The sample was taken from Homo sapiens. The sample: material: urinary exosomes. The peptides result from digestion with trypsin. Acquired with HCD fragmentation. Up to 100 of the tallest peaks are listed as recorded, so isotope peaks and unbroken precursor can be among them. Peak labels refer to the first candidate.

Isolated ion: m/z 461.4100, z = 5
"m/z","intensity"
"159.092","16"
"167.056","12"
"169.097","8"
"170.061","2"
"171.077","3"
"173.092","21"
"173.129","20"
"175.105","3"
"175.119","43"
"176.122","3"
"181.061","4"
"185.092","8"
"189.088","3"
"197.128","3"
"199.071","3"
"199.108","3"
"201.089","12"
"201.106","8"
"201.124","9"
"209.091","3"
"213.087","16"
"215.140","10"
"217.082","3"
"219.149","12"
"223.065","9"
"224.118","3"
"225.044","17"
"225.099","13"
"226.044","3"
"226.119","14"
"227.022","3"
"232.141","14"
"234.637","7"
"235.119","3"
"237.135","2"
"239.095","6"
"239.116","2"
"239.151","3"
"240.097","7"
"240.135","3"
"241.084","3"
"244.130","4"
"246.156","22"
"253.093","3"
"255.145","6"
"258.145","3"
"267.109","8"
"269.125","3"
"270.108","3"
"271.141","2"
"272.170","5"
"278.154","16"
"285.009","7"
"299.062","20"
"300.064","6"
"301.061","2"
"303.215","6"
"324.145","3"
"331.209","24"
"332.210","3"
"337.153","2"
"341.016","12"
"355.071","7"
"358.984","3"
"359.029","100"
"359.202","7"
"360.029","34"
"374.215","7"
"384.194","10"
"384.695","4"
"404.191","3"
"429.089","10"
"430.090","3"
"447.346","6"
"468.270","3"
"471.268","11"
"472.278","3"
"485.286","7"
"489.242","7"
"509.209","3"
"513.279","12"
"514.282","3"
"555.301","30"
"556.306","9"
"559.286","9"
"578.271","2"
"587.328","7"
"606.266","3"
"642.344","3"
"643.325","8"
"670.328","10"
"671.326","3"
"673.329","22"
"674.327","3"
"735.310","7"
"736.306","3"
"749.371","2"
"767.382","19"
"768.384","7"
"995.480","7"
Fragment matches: 175.119 y(1) +R, 232.141 y(2) +G, 331.209 y(3) +V, 468.270 y(4) +H, 234.637 y(4)^2, 555.301 y(5) +S, 278.154 y(5)^2, 670.328 y(6) +D, 767.382 y(7) +P, 384.194 y(7)^2, 995.480 y(9) +PM, 201.089 b(2) +AE, 749.371 y(7)-H2O, 173.092 a(2), 270.108 internal-PDG, 606.266 internal-PDGQAH, 176.122 y(1) M+1, 332.210 y(3) M+1, 384.695 y(7)^2 M+1, 556.306 y(5) M+1, 671.326 y(6) M+1, 768.384 y(7) M+1
Rank 1: AEEDKPDGQAHEPMPDSHVGR via the M+1 peak (prob. 0.90)
Modifications: none
Chemical formula: C94H144N30O36S
Monoisotopic mass: 2301.0080 Da
Cleavages seen: 9 of 20
Source protein: Rho guanine nucleotide exchange factor 10-like protein (ARHGEF10L, Q9HCE6)
Protein's organism: Homo sapiens
Order not shown by the fragments: A1-E2, E3-E12, P13-M14